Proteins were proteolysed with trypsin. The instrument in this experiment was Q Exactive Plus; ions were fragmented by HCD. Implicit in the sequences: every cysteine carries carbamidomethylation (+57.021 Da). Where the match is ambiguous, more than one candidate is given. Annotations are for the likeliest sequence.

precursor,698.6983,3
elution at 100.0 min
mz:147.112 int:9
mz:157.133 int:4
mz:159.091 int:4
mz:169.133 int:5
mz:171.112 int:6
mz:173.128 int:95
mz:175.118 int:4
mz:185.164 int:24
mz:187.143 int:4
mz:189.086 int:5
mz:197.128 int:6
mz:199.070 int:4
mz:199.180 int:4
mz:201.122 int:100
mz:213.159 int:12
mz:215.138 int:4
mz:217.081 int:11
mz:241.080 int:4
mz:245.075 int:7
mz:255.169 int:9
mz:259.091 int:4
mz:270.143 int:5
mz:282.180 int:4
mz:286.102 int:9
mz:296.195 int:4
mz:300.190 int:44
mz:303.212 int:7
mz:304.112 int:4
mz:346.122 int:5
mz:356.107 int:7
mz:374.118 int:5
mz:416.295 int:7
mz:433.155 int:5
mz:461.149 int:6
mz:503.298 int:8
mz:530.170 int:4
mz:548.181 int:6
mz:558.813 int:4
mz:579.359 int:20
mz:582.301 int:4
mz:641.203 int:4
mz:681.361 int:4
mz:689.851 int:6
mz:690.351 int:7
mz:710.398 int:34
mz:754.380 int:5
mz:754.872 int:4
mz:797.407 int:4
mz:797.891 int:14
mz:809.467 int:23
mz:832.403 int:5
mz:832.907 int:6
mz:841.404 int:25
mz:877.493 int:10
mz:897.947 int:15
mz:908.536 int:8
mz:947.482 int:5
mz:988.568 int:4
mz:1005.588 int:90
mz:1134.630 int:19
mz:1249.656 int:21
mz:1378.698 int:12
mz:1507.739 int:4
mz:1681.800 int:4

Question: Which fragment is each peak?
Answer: 147.11 y1, 303.21 y2, 416.30 y3, 579.36 y4, 710.40 y5, 809.47 y6, 908.54 y7, 1005.59 y8, 503.30 y8^2+, 1134.63 y9, 1249.66 y10, 1378.70 y11, 689.85 y11^2+, 1507.74 y12, 754.38 y12^2+, 797.89 y13^2+, 1681.80 y14, 841.40 y14^2+, 897.95 y15^2+, 947.48 y16^2+, 201.12 b2, 300.19 b3, 988.57 y8-NH3, 558.81 y9-H2O^2+, 832.40 y14-H2O^2+, 282.18 b3-H2O, 173.13 a2, 169.13 internal PV-CO, 185.16 internal LV-CO, 189.09 internal SE-CO, 197.13 internal PV, 199.07 internal SE-H2O, 213.16 internal LV, 217.08 internal SE, 241.08 internal EE-H2O, 245.08 internal ED, 259.09 internal EE, 286.10 internal SSE-H2O, 296.20 internal PVV, 304.11 internal SSE, 346.12 internal SEE, 356.11 internal EED-H2O, 374.12 internal EED, 433.16 internal SSEE, 461.15 internal SEED, 690.35 y11^2+ isotope, 832.91 y14-H2O^2+ isotope

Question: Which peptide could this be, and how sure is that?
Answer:
1) SLVLSSEEDEPVVMYLRK 99%